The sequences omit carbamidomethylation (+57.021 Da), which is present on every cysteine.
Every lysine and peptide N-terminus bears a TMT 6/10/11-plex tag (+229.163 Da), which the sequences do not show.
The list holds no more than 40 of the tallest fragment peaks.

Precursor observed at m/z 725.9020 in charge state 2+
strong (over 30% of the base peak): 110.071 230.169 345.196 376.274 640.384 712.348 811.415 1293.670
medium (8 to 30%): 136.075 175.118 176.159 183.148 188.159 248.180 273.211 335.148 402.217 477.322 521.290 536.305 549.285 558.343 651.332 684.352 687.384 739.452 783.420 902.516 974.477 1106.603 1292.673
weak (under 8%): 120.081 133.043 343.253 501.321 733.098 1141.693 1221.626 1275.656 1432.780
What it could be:
  DGFYVYTK, 99%
PTMs: only the fixed ones; Molecular formula: C64[13C]8H105N11[15N]2O18; Monoisotopic mass: 1449.7910 Da; Intensity explained: 58%; Protein match: Calcium-transporting ATPase (NEMVEDRAFT_v1g166010, A7S3H9); Protein positions: 531-538; Species: Nematostella vectensis; Stretches of unproven order: none
Peak identities:
ion	m/z
y1 +K	376.274
y2 +T	477.322
y3 +Y	640.384
y4 +V	739.452
y5 +Y	902.516
y7 +GF	1106.603
b1 +D	345.196
b2 +G	402.217
b3 +F	549.285
b4 +Y	712.348
b5 +V	811.415
b6 +Y	974.477
a3	521.290
a4	684.352
a5	783.420
immonium F	120.081
immonium Y	136.075
intact tag	230.169

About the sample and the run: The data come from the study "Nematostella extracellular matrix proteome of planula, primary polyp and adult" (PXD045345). The sample derives from Nematostella vectensis. Sample conditions: material: decellularized mesoglea (extracellular matrix). Digestion enzyme: trypsin. The mass spectrometer was Q Exactive.